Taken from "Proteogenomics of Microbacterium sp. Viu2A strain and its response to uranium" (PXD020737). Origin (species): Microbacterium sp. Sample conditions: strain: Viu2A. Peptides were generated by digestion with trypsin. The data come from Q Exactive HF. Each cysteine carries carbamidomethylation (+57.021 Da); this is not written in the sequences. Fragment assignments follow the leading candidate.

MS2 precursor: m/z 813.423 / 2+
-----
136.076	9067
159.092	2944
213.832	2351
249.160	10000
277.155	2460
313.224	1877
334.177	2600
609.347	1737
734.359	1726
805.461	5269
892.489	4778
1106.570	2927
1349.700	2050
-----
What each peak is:
609.347: y4
805.461: y6 +PV
892.489: y7 +S
1106.570: y9 +DV
1349.700: y11 +GW
277.155: b2 +LY
334.177: b3 +G
734.359: b6 +WDV
249.160: a2
136.076: Imm-Y
159.092: Imm-W
ID: LYGWDVSPVLWYK
Probability correct: 99%
Modifications: none
Elemental formula: C82H112N16O19
Explained intensity: 92%
Bonds covered: 6 of 12
Measured neutral mass: 1624.831 Da